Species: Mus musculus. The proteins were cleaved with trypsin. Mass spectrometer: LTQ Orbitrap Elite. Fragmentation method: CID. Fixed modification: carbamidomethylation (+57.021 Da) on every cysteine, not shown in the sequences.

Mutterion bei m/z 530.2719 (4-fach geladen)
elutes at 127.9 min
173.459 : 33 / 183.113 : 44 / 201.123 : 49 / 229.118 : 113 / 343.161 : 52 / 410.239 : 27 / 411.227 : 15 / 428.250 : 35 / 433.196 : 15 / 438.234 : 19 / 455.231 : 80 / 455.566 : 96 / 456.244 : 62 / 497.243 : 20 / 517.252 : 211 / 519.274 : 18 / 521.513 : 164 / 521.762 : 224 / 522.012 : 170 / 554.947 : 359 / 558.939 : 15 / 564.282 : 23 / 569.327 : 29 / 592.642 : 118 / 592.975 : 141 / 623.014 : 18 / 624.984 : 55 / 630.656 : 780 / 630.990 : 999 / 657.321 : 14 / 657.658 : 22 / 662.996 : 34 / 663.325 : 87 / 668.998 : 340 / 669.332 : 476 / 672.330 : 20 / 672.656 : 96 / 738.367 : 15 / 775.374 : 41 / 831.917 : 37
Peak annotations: y(5) at 564.282, y(7)²⁺ at 433.196, y(8)²⁺ at 497.243, y(11)³⁺ at 455.231, y(13)²⁺ at 775.374, y(13)³⁺ at 517.252, y(14)²⁺ at 831.917, y(14)³⁺ at 554.947, y(15)³⁺ at 592.642, y(16)³⁺ at 630.656, y(17)³⁺ at 668.998, b(2) at 229.118, b(3) at 343.161, b(4) at 456.244, b(5) at 569.327, b(4)-H2O at 438.234, b(7)-NH3 at 738.367, a(2) at 201.123, a(4) at 428.250, y(11)³⁺ isotope at 455.566, y(15)³⁺ isotope at 592.975, y(16)³⁺ isotope at 630.990, y(17)³⁺ isotope at 669.332
Candidate: LDNLLGEVRDKWDTVCGK
Estimated confidence: 99%
Also possible: none
Calculated monoisotopic mass: 2117.0575 Da; Precursor mass error: +0.5 ppm; Bonds covered: 9 of 17; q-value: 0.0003; Protein match: Microtubule-actin cross-linking factor 1, isoforms 6/7 (Macf1, Q69ZZ9); Protein's organism: Mus musculus; Measured neutral mass: 2117.058 Da; Residues whose order the peaks leave open: G6-E7, V8-D10, W12-D13, T14-K18